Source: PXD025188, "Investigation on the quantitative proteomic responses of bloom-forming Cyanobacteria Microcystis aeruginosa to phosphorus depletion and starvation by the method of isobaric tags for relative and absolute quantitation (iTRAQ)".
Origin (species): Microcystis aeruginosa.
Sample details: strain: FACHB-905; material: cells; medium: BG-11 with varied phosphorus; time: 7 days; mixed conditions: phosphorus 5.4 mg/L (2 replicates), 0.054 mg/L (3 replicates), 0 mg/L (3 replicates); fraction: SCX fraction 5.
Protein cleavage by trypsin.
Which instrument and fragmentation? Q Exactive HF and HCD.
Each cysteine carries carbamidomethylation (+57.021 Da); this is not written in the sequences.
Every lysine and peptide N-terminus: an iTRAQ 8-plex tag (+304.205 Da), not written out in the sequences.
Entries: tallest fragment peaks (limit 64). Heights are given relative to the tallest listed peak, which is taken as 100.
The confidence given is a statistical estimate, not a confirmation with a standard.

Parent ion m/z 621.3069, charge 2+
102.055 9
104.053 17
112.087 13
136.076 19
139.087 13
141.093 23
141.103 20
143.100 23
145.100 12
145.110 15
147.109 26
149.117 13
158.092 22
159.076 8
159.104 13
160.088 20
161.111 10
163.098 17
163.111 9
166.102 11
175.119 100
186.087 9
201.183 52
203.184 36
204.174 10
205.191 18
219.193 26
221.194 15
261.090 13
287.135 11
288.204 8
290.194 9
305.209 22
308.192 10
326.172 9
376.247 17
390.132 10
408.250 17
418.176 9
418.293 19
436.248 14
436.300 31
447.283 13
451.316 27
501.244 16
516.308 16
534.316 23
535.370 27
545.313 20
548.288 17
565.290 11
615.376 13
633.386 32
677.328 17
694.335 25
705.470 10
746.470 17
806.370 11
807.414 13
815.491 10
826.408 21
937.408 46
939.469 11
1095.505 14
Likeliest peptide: MEELMER
How sure: 90%
Other candidates: none
Precursor mass error: -8.5 ppm; Cleavages seen: 5 of 6; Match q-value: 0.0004; Species: Microcystis aeruginosa; Order not shown by the fragments: M5-E6
Fragment assignments:
Imm-E	102.055
Imm-M	104.053
Imm-R-NH3	112.087
y1-NH3	158.092
y1	175.119
y2-NH3	287.135
intact tag	305.209
a1	408.250
y3-NH3	418.176
b1	436.248
y4	548.288
b2	565.290
y5	677.328
b3	694.335
y6	806.370
b4	807.414